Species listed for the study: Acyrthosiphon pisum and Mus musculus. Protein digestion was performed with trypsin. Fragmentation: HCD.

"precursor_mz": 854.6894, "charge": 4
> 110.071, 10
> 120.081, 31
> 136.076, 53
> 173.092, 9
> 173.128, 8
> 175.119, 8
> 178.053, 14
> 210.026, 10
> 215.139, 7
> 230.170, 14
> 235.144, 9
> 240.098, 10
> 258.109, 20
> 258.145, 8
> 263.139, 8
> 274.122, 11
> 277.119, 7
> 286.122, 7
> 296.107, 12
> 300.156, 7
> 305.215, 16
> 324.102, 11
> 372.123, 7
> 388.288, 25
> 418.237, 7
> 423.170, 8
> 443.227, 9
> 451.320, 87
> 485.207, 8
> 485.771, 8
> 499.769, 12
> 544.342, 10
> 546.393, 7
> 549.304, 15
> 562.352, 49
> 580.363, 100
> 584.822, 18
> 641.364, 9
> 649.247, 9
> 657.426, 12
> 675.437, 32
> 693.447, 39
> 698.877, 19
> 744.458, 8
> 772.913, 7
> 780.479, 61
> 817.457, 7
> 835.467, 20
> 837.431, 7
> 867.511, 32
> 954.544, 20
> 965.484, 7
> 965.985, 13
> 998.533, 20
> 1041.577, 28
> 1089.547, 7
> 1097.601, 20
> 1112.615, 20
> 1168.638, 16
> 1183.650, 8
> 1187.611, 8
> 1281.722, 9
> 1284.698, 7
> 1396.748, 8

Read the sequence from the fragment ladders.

Precursor m/z = 854.6894, charge = 4+, neutral mass = 3414.728 Da.

The y series goes from the C-terminus, and its starting value is water plus a proton (19.018):
y1 451.320: +432.302 = K(+304.21)
y2 580.363: +129.043 = E
y3 693.447: +113.084 = L/I
y4 780.479: +87.032 = S
y5 867.511: +87.032 = S
y6 954.544: +87.033 = S
y7 1041.577: +87.033 = S
y8 1112.615: +71.038 = A
y9 1183.650: +71.035 = A
y10 1284.698: +101.048 = T
Last y -> MH+ (whole peptide): 2131.04 = a gap, not read here

b series | from N-terminus | start H+ (1.007):
b2 562.352: +561.345 = maybe E + K(+304.21); order not shown
b3 675.437: +113.085 = L/I
b4 835.467: +160.030 = C(+57.02)
b5 998.533: +163.066 = Y
b6 1097.601: +99.068 = V
b7 1168.638: +71.037 = A
b8 1281.722: +113.084 = L/I
b9 1396.748: +115.026 = D

The complement of y 1284.698 lies 735.30 from b 1396.748: a gap, not read here

Result: [561.345 Da]LC(cam)YVALD[735.30 Da]TAASSSSLEK(tmtpro), incomplete where a mass is shown. Each L may be isoleucine.

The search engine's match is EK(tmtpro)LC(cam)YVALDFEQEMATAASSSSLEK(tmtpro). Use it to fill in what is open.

EK(tmtpro) accounts for the 561.345 gap (calc. 561.345).
FEQEMA accounts for the 735.30 gap (calc. 735.290).
Calculated mass 3414.718 Da; observed 3414.728 Da.

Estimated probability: 90%
Close rivals: K(tmtpro)ELC(cam)YVALDFEQEMATAASSSSLEK(tmtpro) (10%)
Peak labels (top candidate): y(1) = 451.320 | y(2) = 580.363 | y(3) = 693.447 | y(4) = 780.479 | y(5) = 867.511 | y(6) = 954.544 | y(7) = 1041.577 | y(8) = 1112.615 | y(9) = 1183.650 | y(10) = 1284.698 | b(2) = 562.352 | b(3) = 675.437 | b(4) = 835.467 | b(4) 2+ = 418.237 | b(5) = 998.533 | b(5) 2+ = 499.769 | b(6) = 1097.601 | b(6) 2+ = 549.304 | b(7) = 1168.638 | b(7) 2+ = 584.822 | b(8) = 1281.722 | b(8) 2+ = 641.364 | b(9) = 1396.748 | b(9) 2+ = 698.877 | b(13) 2+ = 965.484 | b(2)-H2O = 544.342 | b(3)-H2O = 657.426 | b(4)-H2O = 817.457 | AT internal = 173.092 | YV-CO internal = 235.144 | EQ-H2O internal = 240.098 | EQ internal = 258.109 | YV internal = 263.139 | LC(cam) internal = 274.122 | FE internal = 277.119 | C(cam)Y-CO internal = 296.107 | ALD internal = 300.156 | C(cam)Y internal = 324.102 | C(cam)YV internal = 423.170 | K(tmtpro)L internal = 546.393 | imm(F) = 120.081 | imm(Y) = 136.076 | intact tag = 305.215 | b(13) 2+ 13C = 965.985